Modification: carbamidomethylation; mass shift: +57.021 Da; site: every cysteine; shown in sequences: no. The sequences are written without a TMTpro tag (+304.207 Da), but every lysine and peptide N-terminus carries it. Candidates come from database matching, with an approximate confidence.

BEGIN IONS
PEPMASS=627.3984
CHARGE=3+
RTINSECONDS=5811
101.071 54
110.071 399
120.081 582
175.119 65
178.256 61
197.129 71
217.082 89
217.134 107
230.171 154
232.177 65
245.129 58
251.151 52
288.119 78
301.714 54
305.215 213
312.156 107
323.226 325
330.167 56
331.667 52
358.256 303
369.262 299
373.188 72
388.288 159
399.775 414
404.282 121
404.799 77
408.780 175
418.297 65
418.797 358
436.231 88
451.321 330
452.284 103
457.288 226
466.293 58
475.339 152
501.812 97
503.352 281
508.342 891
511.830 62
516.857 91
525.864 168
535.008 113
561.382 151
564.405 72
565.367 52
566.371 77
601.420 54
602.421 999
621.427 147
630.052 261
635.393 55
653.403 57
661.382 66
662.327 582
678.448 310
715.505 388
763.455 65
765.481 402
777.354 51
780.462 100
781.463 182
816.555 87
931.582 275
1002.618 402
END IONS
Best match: VVVITDAISGLGK [99%]
Calculated monoisotopic mass: 1879.1639 Da; Cleavages seen: 12 of 12; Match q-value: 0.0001; Organism: Mus musculus; Precursor neutral mass: 1879.173 Da; Residues whose order the peaks leave open: none
Fragment matches: b3 at 602.421, y2 at 508.342, y5 at 765.481, b7 at 1002.618, b4 at 715.505, y1 at 451.321, y4 at 678.448, b2 at 503.352, b6 at 931.582, whole tag at 305.215, y3 at 621.427, b1 at 404.282, int. ITD-H2O at 312.156, b5 at 816.555, int. TDA at 288.119, int. ITD at 330.167

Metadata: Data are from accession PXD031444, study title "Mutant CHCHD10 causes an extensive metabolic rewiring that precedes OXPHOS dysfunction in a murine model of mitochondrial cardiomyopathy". The sample material stems from Mus musculus. Experimental condition: material: heart. For digestion, trypsin was used. These are HCD spectra acquired on Orbitrap Fusion Lumos.